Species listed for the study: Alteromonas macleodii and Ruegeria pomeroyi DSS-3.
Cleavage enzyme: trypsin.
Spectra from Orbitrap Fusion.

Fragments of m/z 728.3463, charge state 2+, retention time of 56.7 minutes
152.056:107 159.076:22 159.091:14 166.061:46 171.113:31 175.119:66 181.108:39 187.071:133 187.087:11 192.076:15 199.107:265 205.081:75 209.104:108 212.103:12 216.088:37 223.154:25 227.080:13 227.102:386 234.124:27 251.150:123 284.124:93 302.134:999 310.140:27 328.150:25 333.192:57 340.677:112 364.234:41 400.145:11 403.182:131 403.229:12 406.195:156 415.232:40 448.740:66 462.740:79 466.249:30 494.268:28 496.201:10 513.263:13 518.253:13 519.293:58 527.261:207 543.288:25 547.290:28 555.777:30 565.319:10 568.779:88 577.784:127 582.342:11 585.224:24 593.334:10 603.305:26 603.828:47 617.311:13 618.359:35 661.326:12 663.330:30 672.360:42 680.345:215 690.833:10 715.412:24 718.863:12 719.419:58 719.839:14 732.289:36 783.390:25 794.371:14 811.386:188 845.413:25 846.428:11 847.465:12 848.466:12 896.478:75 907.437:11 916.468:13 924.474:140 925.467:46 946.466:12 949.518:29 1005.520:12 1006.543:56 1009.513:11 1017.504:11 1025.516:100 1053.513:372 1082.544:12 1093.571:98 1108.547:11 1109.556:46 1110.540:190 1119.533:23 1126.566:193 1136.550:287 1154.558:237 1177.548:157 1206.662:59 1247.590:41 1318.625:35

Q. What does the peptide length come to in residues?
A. Residue count: 13.

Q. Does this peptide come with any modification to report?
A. No.

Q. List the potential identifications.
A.
  HATRVDMIETPEG, 99%

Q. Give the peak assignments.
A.
302.13  y3
227.10  internal-PE
1053.51  b9
1136.55  b10-H2O
199.11  internal-TP
1154.56  b10
680.35  b6
527.26  b9 2+
1126.57  a10
811.39  b7
406.20  b7 2+
924.47  b8
187.07  y2-H2O
403.18  y4
577.78  b10 2+
340.68  b6 2+
209.10  b2
1025.52  a9
284.12  y3-H2O
568.78  b10-H2O 2+
462.74  b8 2+
205.08  y2
896.48  a8
1247.59  y11
181.11  a2
1318.63  y12
171.11  internal-TP-CO
466.25  b4
310.14  internal-ETP-H2O
328.15  internal-ETP
783.39  a7
719.84  precursor-NH3 2+
518.25  b9-H2O 2+
617.31  b11-H2O 2+
907.44  b8-NH3
690.83  b12 2+
565.32  b5

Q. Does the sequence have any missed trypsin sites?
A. 1 missed: after R4.

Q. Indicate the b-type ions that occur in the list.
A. b2, b4, b5, b6, b7, b8, b9, b10 and b12.

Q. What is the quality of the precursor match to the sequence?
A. -3.0 ppm, based on a calculated m/z of 728.3485.

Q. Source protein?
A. Ribose 5-phosphate isomerase B (rpiB, Q5LNM3, Ruegeria pomeroyi), residues 137 to 149.